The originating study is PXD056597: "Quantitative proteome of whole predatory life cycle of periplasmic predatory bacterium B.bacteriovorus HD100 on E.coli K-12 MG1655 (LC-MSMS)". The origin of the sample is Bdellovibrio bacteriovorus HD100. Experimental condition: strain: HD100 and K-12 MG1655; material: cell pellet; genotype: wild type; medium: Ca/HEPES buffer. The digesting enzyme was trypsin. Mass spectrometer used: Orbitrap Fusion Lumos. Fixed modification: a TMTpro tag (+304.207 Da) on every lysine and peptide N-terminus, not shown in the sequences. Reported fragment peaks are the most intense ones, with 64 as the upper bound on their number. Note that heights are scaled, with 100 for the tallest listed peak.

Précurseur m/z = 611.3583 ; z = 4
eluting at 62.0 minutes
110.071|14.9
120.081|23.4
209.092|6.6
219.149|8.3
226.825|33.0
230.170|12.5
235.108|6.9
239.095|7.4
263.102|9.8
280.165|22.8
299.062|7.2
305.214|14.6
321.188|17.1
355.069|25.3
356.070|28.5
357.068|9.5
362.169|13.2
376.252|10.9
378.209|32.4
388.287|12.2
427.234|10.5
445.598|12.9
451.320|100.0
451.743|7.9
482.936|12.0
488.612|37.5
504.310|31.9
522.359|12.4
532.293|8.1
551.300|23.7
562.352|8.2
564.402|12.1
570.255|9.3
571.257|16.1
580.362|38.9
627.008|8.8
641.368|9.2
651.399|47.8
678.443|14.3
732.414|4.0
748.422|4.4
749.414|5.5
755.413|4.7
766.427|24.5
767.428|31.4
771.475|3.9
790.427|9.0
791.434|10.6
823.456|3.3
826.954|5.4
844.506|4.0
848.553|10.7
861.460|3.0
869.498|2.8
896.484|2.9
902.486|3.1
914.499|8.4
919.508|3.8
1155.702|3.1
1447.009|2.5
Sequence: AQHNFKEMGLNIK
Est. probability: 99%
Modifications: only the fixed ones; Chemical formula: C91[13C]21H183N23[15N]6O28S; Theoretical neutral mass: 2441.4035 Da; Precursor mass error: +0.3 ppm; Explained intensity: 47%; Cleavages seen: 12 of 12; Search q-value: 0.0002; Species: Bdellovibrio bacteriovorus; Order not shown by the fragments: none
Labelled peaks:
110.071|14.9 [Imm-H]
120.081|23.4 [Imm-F]
209.092|6.6 [none]
219.149|8.3 [none]
226.825|33.0 [none]
230.170|12.5 [none]
235.108|6.9 [none]
239.095|7.4 [none]
263.102|9.8 [none]
280.165|22.8 [none]
299.062|7.2 [none]
305.214|14.6 [cleaved tag]
321.188|17.1 [b3 2+]
355.069|25.3 [none]
356.070|28.5 [none]
357.068|9.5 [none]
362.169|13.2 [none]
376.252|10.9 [b1]
378.209|32.4 [b4 2+]
388.287|12.2 [none]
427.234|10.5 [none]
445.598|12.9 [b6 3+]
451.320|100.0 [y1]
451.743|7.9 [b5 2+]
482.936|12.0 [none]
488.612|37.5 [b7 3+]
504.310|31.9 [b2]
522.359|12.4 [none]
532.293|8.1 [b8 3+]
551.300|23.7 [b9 3+]
562.352|8.2 [KE internal]
564.402|12.1 [y2]
570.255|9.3 [none]
571.257|16.1 [none]
580.362|38.9 [none]
627.008|8.8 [b11 3+]
641.368|9.2 [b3]
651.399|47.8 [none]
678.443|14.3 [y3]
732.414|4.0 [b7 2+]
748.422|4.4 [none]
749.414|5.5 [none]
755.413|4.7 [b4]
766.427|24.5 [none]
767.428|31.4 [none]
771.475|3.9 [none]
790.427|9.0 [none]
791.434|10.6 [none]
823.456|3.3 [none]
826.954|5.4 [none]
844.506|4.0 [y9 2+]
848.553|10.7 [y5]
861.460|3.0 [none]
869.498|2.8 [none]
896.484|2.9 [none]
902.486|3.1 [b5]
914.499|8.4 [none]
919.508|3.8 [none]
1155.702|3.1 [none]
1447.009|2.5 [none]